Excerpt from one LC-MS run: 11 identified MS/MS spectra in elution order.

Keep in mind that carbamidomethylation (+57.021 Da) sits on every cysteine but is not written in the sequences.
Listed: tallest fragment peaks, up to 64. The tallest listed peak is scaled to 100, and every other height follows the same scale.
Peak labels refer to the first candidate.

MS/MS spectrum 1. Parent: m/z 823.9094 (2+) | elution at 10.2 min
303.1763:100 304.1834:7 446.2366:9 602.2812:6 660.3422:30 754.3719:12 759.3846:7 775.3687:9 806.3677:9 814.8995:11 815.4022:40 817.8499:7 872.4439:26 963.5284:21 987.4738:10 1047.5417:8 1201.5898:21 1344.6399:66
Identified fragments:
303.18	y2
446.24	b4
660.34	y5
775.37	y6
814.90	parent-H2O²⁺
815.40	parent-NH3²⁺
872.44	b8
987.47	b9
1201.59	y10
1344.64	b12
Top hit: STTRPLTDDNKDQR (0.90)
Elemental formula: C65H111N23O27
Residues the ladder does not order: S1-R4, P5-D8, N10-D12, Q13-R14

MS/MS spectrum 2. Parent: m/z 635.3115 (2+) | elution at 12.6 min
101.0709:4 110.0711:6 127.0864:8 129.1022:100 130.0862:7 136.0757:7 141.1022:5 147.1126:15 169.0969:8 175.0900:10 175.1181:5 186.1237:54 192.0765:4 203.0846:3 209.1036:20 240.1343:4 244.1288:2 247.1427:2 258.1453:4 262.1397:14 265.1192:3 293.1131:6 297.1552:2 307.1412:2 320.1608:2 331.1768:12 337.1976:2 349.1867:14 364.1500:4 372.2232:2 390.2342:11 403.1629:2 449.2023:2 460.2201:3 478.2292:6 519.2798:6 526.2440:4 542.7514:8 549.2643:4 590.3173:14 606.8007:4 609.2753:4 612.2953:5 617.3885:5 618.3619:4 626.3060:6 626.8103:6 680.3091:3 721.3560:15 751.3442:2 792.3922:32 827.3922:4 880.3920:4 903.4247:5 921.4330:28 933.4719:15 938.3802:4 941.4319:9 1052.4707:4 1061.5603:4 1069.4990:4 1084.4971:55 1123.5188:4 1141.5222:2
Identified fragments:
129.10	y1-H2O
130.09	y1-NH3
136.08	imm Y
147.11	y1
169.10	b2-NH3
175.09	int(AM-CO)
186.12	b2
203.08	int(AM)
240.13	int(EK-H2O)
244.13	y2-H2O
258.15	int(EK)
262.14	y2
265.12	int(YE-CO)
293.11	int(YE)
331.18	b3-H2O
349.19	b3
364.15	int(YEA)
372.22	y3-H2O
390.23	y3
403.16	int(EAMA)
460.22	b4-H2O
478.23	b4
519.28	y4
542.75	y9²⁺
549.26	b5
590.32	y5
606.80	y10²⁺
626.31	parent-H2O²⁺
626.81	parent-H2O²⁺ 13C
680.31	b6
721.36	y6
751.34	b7
792.39	y7
880.39	b8
903.42	y8-H2O
921.43	y8
1084.50	y9
1123.52	b10
Top hit: GKYEAMAEKDK (0.99)
Elemental formula: C54H88N14O19S
Residues the ladder does not order: none

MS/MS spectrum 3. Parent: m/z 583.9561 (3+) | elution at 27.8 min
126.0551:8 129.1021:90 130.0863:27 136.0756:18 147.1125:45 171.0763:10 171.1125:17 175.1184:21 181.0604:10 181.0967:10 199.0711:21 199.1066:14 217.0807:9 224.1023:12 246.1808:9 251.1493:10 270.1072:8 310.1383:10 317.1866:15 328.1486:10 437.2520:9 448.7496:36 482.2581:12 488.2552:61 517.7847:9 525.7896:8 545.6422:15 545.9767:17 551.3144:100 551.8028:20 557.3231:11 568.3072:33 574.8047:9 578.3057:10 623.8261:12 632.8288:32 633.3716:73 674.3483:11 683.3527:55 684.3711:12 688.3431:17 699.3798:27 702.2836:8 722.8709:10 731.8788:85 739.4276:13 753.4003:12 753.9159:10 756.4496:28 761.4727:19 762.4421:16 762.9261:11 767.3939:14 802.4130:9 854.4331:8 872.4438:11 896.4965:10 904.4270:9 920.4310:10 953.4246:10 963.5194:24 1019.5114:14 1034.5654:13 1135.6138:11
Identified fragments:
136.08	imm Y
175.12	y1
199.07	b2-H2O
217.08	b2
270.11	b3-H2O
310.14	int(PTE-H2O)
317.19	y5²⁺
328.15	int(PTE)
437.25	y3
482.26	y8²⁺
488.26	y13³⁺
517.78	y9²⁺
568.31	y10²⁺
623.83	y11-H2O²⁺
632.83	y11²⁺
633.37	y5
674.35	y12-H2O²⁺
683.35	y12²⁺
722.87	y13-H2O²⁺
731.88	y13²⁺
761.47	y6
767.39	y14²⁺
802.41	y15-NH3²⁺
963.52	y8
1034.57	y9
1135.61	y10
Top hit: ESAPTETASDKPVYVR (0.90)
Elemental formula: C75H120N20O28
Residues the ladder does not order: E1-S2, S9-D10, P12-V13, Y14-V15

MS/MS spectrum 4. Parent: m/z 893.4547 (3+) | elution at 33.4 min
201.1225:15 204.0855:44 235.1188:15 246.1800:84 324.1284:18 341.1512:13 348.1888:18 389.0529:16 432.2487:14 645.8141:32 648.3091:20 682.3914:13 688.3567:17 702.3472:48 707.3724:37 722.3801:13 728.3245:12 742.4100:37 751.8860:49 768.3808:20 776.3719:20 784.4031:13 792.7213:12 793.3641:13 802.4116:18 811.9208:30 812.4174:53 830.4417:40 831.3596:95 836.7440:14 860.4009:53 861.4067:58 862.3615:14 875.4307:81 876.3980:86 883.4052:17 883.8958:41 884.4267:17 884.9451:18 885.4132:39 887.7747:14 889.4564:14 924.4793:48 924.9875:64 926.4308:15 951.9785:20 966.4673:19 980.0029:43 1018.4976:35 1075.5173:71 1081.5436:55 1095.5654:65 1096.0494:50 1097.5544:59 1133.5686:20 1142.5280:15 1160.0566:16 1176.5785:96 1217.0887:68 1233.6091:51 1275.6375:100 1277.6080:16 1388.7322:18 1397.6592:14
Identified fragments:
201.12	int(VT)
235.12	int(PH)
246.18	y2
432.25	y4
645.81	b11²⁺
702.35	b12²⁺
751.89	b13²⁺
776.37	y7
802.41	b14²⁺
811.92	y15²⁺
812.42	y15²⁺ 13C
831.36	b7
836.74	y22³⁺
887.77	parent-NH3³⁺
889.46	y8
924.48	y17²⁺
924.99	y17²⁺ 13C
951.98	b17²⁺
980.00	y18-H2O²⁺
1018.50	y9
1075.52	y10
1176.58	y11
1217.09	b22²⁺
1275.64	y12
1388.73	y13
Top hit: VADQCKEPKPHIVTGEITNEADVK (0.90)
Elemental formula: C114H188N32O40S
Residues the ladder does not order: V1-A2, D3-E7, P8-K9, P10-H11, T18-E20, A21-D22, V23-K24

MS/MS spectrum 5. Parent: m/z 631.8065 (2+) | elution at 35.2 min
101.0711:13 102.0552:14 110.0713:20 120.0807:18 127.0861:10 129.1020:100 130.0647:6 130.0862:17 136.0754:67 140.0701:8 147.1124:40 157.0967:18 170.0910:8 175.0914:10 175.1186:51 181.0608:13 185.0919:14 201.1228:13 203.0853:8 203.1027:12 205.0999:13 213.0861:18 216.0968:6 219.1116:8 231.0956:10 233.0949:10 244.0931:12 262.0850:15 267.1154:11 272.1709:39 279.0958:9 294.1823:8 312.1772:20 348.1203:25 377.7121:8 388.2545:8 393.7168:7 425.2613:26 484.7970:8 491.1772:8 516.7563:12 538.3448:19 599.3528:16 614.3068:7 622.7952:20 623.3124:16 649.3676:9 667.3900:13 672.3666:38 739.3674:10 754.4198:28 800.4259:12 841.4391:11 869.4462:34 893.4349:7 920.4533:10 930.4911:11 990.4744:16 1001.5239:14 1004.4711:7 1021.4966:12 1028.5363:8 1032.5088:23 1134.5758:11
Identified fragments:
101.07	imm Q
102.06	imm E
129.10	y1-H2O
130.09	y1-NH3
147.11	y1
262.09	b2
388.25	y3
622.80	parent-H2O²⁺
930.49	y8
1001.52	y9
Top hit: NM[Oxidation]ADEANILQK (0.90)
Elemental formula: C51H87N15O20S
Residues the ladder does not order: N1-M2, D4-I8, L9-Q10
Probable co-eluting peptide: KLQNEIDQFK (2+, m/z 631.84): y2 294.18, b7 841.44, y7 893.43, y8 1021.50, y9 1134.58

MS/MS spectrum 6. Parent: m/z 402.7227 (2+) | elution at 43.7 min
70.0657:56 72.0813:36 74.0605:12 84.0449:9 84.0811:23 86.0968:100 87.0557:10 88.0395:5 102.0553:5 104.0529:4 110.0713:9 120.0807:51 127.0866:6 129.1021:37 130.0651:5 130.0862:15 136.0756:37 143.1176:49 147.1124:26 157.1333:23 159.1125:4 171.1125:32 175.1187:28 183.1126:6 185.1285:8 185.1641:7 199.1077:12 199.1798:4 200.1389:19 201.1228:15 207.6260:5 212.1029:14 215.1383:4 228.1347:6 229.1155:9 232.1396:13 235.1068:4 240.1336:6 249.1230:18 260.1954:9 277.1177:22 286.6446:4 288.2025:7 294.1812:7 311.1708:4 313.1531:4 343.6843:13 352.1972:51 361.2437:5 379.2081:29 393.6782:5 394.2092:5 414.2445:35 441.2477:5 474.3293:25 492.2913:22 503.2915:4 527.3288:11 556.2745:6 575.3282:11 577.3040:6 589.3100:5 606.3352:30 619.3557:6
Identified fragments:
70.07	imm P
74.06	a1
86.10	imm L/I
87.06	imm N
120.08	imm F
171.11	a2
175.12	y1
199.11	b2
200.14	int(NL-CO)
212.10	int(PN)
228.13	int(NL)
232.14	y2
313.15	b3
343.68	y6-NH3²⁺
352.20	y6²⁺
379.21	y3
394.21	parent-NH3²⁺
492.29	y4
556.27	b5-NH3
589.31	y5-NH3
606.34	y5
Top hit: TPNLFGR (0.99)
Elemental formula: C36H57N11O10
Residues the ladder does not order: none

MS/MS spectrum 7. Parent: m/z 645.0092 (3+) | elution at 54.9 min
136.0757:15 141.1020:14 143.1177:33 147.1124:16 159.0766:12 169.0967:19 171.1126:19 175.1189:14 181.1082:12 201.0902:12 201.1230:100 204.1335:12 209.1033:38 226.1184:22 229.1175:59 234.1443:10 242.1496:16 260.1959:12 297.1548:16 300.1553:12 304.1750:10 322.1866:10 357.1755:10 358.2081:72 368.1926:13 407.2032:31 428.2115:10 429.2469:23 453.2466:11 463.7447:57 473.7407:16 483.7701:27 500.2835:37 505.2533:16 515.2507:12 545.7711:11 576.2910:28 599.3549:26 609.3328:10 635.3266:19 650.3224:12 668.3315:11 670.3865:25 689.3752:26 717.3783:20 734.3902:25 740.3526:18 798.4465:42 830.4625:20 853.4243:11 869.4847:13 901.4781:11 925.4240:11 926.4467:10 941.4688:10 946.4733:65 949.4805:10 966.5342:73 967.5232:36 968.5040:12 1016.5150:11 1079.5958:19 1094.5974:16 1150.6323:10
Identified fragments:
141.10	int(PA-CO)
143.12	int(AV-CO)
147.11	y1
159.08	int(AS)
169.10	int(PA)
171.11	int(AV)
201.12	a2
204.13	y2
226.12	int(PAG)
229.12	b2
242.15	int(LAG)
297.15	int(GAPA)
300.16	b3
357.18	b4
358.21	y4
368.19	int(PAGAA)
428.21	b5
429.25	y5
453.25	int(PAGVGA)
483.77	y12²⁺
500.28	y6
515.25	b6
599.35	y7
670.39	y8
740.35	b9
798.45	y10
869.48	y11
949.48	b12-H2O
966.53	y12
1094.60	y14
Top hit: DLAGASPAGVGAPAGAAVAAPGGK (0.99)
Elemental formula: C83H137N25O28
Residues the ladder does not order: D1-L2, P7-G9, G11-A12, G15-A16, P21-G22

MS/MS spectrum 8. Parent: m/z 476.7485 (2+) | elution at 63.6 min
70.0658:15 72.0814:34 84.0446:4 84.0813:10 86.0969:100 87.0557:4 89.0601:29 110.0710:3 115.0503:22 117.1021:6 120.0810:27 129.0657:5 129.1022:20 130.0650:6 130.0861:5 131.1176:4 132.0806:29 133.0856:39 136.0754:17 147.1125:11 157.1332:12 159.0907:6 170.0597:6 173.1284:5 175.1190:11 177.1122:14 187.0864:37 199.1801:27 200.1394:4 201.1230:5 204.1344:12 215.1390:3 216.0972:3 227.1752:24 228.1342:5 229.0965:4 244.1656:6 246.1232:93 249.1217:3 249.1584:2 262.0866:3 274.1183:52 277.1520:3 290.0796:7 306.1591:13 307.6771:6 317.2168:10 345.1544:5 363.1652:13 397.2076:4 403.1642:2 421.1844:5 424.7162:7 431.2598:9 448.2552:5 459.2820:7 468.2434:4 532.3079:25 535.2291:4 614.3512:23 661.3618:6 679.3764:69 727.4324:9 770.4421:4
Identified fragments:
84.08	imm K-NH3
86.10	imm L/I
87.06	imm N
120.08	imm F
129.10	y1-H2O
130.09	y1-NH3
147.11	y1
159.09	imm W
200.14	int(NL-CO)
204.13	y2
216.10	int(TN)
228.13	int(NL)
246.12	a2
249.12	int(FT)
274.12	b2
317.22	y3
345.15	int(FTN-H2O)
363.17	int(FTN)
421.18	b3
424.72	y7-NH3²⁺
431.26	y4
532.31	y5
661.36	y6-H2O
679.38	y6
Top hit: SWFTNLGK (0.99)
Elemental formula: C45H65N11O12
Residues the ladder does not order: S1-W2

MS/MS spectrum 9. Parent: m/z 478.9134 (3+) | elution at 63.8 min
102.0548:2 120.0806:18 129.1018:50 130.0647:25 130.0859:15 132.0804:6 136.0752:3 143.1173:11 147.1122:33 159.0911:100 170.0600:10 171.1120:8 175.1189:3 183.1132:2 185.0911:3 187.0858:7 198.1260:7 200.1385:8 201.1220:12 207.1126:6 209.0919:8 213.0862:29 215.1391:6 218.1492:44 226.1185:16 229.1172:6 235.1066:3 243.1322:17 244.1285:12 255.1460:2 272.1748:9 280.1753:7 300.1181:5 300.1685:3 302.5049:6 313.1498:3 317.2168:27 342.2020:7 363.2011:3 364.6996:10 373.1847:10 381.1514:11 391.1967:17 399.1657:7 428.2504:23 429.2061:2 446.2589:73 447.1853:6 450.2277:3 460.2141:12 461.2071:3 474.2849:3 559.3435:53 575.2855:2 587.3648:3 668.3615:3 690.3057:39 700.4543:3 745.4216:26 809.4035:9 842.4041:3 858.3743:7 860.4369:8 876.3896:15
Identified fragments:
102.05	imm E
120.08	imm F
129.10	y1-H2O
130.09	y1-NH3
143.12	int(VA-CO)
147.11	y1
159.09	imm W
171.11	int(VA)
185.09	int(SP)
200.14	y2-H2O
201.12	y2-NH3
207.11	int(FS-CO)
213.09	int(PD)
215.14	int(IE-CO)
218.15	y2
226.12	b2-H2O
229.12	int(EV)
235.11	int(FS)
243.13	int(IE)
244.13	b2
272.17	int(WI-CO)
280.18	y5²⁺
300.12	int(SPD)
300.17	int(WI)
317.22	y3
342.20	int(IEV)
363.20	a3
364.70	y6-NH3²⁺
373.18	b3-H2O
391.20	b3
399.17	int(PDW)
428.25	y4-H2O
446.26	y4
447.19	int(FSPD)
460.21	b4-H2O
559.34	y5
575.29	b5
690.31	b6
745.42	y6
858.37	b7-H2O
876.39	b7
Top hit: DKFSPDWIEVAK (0.99)
Elemental formula: C67H99N15O20
Residues the ladder does not order: D1-K2, S4-P5

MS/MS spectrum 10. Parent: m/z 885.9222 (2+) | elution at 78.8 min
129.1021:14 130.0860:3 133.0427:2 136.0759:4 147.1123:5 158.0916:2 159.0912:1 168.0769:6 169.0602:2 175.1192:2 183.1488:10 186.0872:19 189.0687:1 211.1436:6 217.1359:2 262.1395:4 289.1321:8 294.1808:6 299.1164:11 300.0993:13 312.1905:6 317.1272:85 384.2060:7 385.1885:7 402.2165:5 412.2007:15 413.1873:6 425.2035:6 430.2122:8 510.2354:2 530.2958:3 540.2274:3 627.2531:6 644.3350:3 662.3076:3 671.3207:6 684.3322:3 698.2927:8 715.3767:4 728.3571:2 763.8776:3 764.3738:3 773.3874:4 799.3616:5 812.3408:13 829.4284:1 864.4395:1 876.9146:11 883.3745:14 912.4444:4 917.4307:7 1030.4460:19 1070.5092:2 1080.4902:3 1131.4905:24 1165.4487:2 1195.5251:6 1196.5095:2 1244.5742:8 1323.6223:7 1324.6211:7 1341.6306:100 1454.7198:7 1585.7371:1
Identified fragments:
129.10	y1-H2O
130.09	y1-NH3
136.08	imm Y
147.11	y1
158.09	a2
168.08	b2-H2O
169.06	b2-NH3
183.15	int(LP-CO)
186.09	b2
189.07	int(GM)
211.14	int(LP)
262.14	y2
289.13	a3
294.18	int(PLT-H2O)
299.12	b3-H2O
300.10	b3-NH3
312.19	int(PLT)
317.13	b3
402.22	a4
412.20	b4-H2O
413.19	b4-NH3
425.20	y3
430.21	b4
510.24	b5-NH3
530.30	int(PLTFA)
540.23	y4
627.25	y5
644.34	int(PLTFAN)
662.31	y12-H2O²⁺
671.32	y12²⁺
698.29	y6
812.34	y7
876.91	parent-H2O²⁺
883.37	y8
1030.45	y9
1131.49	y10
1244.57	y11
1323.62	y12-H2O
1324.62	y12-NH3
1341.63	y12
1454.72	y13
1585.74	y14
Top hit: QGMLPLTFANASDYDK (0.99)
Elemental formula: C78H119N19O26S
Residues the ladder does not order: Q1-G2

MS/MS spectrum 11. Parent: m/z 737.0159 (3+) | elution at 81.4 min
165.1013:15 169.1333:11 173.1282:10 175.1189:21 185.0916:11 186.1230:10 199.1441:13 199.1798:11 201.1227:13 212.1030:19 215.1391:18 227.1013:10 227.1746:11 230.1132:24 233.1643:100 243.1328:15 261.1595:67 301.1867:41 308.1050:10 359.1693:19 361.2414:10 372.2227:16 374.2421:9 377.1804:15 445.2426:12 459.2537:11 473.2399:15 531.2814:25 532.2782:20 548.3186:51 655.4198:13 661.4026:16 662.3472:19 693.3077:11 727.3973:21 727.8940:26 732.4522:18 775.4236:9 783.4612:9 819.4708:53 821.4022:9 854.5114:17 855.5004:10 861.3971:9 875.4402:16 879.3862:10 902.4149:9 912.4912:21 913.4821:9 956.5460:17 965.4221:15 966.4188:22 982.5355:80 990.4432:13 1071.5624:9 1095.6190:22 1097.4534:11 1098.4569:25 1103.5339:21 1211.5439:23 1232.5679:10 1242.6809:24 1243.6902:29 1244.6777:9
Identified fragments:
233.16	a2
261.16	b2
361.24	y3
459.25	y4-NH3
662.35	y5
775.42	y6
821.40	y14²⁺
912.49	y7
966.42	b16-H2O²⁺
Top hit: FIFCGTDDNNIHIWDTLK (0.90)
Elemental formula: C100H145N25O30S
Residues the ladder does not order: F1-I2, F3-C4, G5-I11, W14-D15, T16-K18

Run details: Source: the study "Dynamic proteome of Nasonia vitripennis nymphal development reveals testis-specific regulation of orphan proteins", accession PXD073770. The sample under study is from Nasonia vitripennis. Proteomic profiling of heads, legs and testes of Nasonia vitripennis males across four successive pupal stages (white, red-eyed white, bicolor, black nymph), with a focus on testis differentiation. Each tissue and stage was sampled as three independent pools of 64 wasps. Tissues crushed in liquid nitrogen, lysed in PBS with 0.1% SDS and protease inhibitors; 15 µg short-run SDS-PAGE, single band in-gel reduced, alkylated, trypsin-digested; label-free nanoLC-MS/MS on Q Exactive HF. Digestion was done with trypsin. Instrument of acquisition: Q Exactive HF.